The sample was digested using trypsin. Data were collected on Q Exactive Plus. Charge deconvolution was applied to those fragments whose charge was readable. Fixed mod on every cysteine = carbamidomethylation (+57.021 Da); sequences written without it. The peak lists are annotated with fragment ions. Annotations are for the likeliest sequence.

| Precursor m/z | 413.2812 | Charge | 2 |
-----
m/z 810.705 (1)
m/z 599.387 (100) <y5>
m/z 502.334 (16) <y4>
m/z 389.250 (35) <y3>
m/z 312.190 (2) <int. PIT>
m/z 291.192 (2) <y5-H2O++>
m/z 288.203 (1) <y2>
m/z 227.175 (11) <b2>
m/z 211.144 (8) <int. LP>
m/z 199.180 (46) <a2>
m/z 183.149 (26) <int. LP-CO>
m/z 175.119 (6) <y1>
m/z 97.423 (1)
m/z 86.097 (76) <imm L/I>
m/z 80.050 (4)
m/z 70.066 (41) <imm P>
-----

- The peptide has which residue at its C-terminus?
  That is arginine (R).

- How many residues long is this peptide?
  A total of 7 residues.

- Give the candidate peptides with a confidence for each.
  LLPITIR
Posterior probability: 0.98
Close rivals: nothing close